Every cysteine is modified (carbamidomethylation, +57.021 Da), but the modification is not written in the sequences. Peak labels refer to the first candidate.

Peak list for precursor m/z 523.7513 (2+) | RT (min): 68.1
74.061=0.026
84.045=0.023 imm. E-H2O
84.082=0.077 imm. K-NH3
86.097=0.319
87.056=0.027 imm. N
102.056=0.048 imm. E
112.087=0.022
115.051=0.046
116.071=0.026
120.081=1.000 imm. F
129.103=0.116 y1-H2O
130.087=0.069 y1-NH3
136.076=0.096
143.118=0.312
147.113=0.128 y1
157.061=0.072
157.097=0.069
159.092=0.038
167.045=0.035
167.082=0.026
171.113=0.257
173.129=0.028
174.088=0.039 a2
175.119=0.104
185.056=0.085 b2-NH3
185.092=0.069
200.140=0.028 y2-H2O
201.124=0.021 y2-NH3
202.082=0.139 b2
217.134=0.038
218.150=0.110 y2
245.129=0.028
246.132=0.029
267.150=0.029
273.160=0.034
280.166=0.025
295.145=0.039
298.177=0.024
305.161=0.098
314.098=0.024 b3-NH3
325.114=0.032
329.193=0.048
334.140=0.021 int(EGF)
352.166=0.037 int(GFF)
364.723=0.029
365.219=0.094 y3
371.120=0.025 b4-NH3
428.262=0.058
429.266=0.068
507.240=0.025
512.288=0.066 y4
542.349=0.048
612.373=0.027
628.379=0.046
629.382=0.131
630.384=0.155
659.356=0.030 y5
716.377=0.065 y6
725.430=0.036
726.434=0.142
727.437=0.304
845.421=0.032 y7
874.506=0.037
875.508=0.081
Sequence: SNEGFFFAK - 99%
Theoretical neutral mass: 1045.4869 Da
Precursor error: +1.1 ppm
Explained intensity: 42%
Observed mass: 1045.488 Da

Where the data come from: The sample was digested using trypsin. Spectrometer: Q Exactive.